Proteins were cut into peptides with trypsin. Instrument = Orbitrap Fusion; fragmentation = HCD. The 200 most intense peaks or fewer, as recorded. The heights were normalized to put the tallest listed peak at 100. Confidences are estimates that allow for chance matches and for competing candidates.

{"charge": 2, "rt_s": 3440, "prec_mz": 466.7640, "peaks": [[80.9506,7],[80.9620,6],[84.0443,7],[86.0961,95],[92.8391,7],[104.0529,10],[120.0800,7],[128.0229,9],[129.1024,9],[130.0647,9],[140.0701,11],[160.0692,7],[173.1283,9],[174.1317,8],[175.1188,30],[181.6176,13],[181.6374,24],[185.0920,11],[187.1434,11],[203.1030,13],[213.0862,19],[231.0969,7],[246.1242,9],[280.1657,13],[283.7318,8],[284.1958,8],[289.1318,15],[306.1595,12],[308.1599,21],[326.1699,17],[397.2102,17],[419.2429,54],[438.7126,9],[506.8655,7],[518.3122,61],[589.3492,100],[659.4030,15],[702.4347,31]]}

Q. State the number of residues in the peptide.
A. It has 8 residues.

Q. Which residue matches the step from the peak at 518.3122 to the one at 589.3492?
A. The separation is 71.0370, consistent with alanine (A) at residue mass 71.0371.

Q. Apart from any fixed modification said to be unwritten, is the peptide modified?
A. None to report.

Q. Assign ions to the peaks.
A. imm E-18 at 84.04 | imm L/I at 86.10 | imm M at 104.05 | y1 at 175.12 | a2 at 203.10 | b2-18 at 213.09 | b2 at 231.10 | int IAV at 284.20 | y2-17 at 289.13 | y2 at 306.16 | b3-18 at 326.17 | b4-18 at 397.21 | y3 at 419.24 | y4 at 518.31 | y5 at 589.35 | y6 at 702.43

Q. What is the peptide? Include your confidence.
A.
1) ETIAVIMR: almost certain

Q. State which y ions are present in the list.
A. y1, y2, y3, y4, y5 and y6.

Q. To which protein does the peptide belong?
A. DnaJ homolog subfamily C GRV2 (GRV2, F4IVL6), residues 661 to 668; number of other genes with the same peptide: 4.